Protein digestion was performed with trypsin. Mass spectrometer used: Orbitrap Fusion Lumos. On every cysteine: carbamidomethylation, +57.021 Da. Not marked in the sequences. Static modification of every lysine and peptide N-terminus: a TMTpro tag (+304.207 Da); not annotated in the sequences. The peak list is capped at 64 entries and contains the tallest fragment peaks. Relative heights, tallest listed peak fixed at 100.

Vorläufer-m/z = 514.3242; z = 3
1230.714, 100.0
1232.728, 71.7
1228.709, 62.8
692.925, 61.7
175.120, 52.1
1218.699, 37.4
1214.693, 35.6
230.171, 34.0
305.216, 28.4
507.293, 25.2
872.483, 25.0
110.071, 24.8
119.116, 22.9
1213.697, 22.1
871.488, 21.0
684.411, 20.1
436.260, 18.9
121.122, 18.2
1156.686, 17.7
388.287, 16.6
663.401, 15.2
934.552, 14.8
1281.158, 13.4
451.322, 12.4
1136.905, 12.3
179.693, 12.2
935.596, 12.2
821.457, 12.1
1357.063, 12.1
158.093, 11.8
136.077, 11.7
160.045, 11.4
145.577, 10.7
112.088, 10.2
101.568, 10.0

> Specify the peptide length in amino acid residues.
Residue count: 8.

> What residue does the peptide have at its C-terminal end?
Arginine (R).

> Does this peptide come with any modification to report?
Modifications to report: none.

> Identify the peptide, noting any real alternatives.
MAVTNLKR
Confidence: almost certain

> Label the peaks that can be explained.
immonium R-NH3 112.088
y1-NH3 158.093
y1 175.120
cleaved tag 305.216
b1 436.260
b2 507.293
b5 821.457
b6 934.552
y5 935.596

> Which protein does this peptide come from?
Exocyst complex component 2 (Exoc2, Q9D4H1), residues 185 to 192; it is shared, with other genes numbering 2.